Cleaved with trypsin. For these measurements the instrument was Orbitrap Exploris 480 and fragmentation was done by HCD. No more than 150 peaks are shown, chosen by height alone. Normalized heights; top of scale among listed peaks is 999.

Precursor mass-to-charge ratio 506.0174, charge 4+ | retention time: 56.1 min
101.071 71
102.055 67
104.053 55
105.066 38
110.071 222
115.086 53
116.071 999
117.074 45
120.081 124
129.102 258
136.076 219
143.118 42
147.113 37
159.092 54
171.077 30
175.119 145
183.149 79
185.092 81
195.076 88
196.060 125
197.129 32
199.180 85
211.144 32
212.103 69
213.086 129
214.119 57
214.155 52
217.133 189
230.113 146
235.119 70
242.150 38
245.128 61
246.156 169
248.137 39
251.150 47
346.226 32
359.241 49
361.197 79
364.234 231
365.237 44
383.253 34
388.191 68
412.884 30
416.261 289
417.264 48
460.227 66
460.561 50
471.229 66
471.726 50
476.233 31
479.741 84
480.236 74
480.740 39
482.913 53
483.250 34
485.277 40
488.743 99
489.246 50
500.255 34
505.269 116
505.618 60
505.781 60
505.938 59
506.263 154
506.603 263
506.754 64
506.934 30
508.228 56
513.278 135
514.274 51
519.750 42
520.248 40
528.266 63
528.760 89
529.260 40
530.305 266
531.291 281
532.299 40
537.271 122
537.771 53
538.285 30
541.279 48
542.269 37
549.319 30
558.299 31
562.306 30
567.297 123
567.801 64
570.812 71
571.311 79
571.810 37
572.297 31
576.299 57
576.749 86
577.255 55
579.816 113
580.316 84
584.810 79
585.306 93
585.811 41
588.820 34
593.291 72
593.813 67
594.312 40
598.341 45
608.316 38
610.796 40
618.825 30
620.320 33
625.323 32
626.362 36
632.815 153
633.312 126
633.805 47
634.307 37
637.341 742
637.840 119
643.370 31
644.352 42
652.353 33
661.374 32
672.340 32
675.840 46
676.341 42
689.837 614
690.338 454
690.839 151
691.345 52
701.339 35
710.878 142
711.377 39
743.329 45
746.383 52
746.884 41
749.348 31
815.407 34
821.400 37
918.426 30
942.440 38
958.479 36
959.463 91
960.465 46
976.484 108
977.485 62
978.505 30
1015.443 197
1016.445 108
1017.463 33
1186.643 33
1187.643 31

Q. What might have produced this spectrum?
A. LLHPHYRDTMNINGLAR
Estimated probability: 99%

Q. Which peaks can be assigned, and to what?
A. immonium M = 104.053, immonium H = 110.071, immonium Y = 136.076, y1+ = 175.119, a2+ = 199.180, int(GLA) = 242.150, y2+ = 246.156, b3-H2O+ = 346.226, y3+ = 359.241, b3+ = 364.234, b3+ iso1 = 365.237, y4+ = 416.261, y4+ iso1 = 417.264, b11+++ = 460.227, b11+++ iso1 = 460.561, y5-NH3+ = 513.278, y5+ = 530.305, b9++ = 567.297, b9++ iso1 = 567.801, b5+ = 598.341, y6-NH3+ = 626.362, b10++ = 632.815, b10++ iso1 = 633.312, b11++ = 689.837, b11++ iso1 = 690.338, b11++ iso2 = 690.839, b11++ iso3 = 691.345, b12++ = 746.383, b12++ iso1 = 746.884

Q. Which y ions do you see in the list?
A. y1, y2, y3, y4 and y5.

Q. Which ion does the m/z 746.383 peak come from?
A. The ion b12++ gives the peak at m/z 746.383; it corresponds to the first 12 residues (LLHPHYRDTMNI), charge 2+.

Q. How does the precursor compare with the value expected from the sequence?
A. Expected m/z 506.0179; deviation -1.0 ppm.